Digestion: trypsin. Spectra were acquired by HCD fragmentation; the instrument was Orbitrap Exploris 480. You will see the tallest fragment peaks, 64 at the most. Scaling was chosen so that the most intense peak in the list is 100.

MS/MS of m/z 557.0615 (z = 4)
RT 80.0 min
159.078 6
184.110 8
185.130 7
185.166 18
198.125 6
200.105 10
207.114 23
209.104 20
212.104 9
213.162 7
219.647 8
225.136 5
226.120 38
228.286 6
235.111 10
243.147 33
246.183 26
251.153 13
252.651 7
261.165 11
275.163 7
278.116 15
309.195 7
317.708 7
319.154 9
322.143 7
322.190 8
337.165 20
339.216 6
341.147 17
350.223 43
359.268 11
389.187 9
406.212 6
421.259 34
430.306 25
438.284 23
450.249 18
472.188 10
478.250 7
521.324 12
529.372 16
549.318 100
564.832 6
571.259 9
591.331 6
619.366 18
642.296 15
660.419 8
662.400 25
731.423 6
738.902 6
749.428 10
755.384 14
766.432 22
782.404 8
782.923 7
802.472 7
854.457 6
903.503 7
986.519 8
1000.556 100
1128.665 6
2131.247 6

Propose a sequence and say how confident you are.
VLHAQISAYNKPNEMVALVK (99%)

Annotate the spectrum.
159.078 [int(SA)] | 184.110 [int(PN-CO)] | 185.130 [int(AL)] | 185.166 [a2] | 200.105 [int(AQ)] | 207.114 [int(AY-CO)] | 209.104 [int(HA)] | 212.104 [int(PN)] | 213.162 [b2] | 235.111 [int(AY)] | 243.147 [int(NK)] | 246.183 [y2] | 251.153 [int(LH)] | 275.163 [b5^2] | 278.116 [int(YN)] | 322.143 [int(SAY)] | 322.190 [int(LHA)] | 337.165 [int(HAQ)] | 341.147 [int(PNE)] | 350.223 [b3] | 359.268 [y3] | 406.212 [int(YNK)] | 421.259 [b4] | 430.306 [y4] | 450.249 [int(LHAQ)] | 472.188 [int(PNEM)] | 521.324 [a5] | 529.372 [y5] | 549.318 [b5] | 564.832 [y10^2] | 571.259 [int(PNEMV)] | 642.296 [int(PNEMVA)] | 660.419 [y6] | 662.400 [b6] | 731.423 [b7-H2O] | 738.902 [y13^2] | 749.428 [b7] | 802.472 [b8-H2O] | 903.503 [y8] | 1000.556 [y9] | 1128.665 [y10]

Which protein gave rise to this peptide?
Apolipophorins (A0A8R2AHC4), residues 1055 to 1074 (not unique: other genes encoding it, 2).

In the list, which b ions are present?
b2, b3, b4, b5, b6 and b7.

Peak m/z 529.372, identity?
m/z 529.372 is labelled y5, which refers to the last 5 residues (VALVK), charge 1+.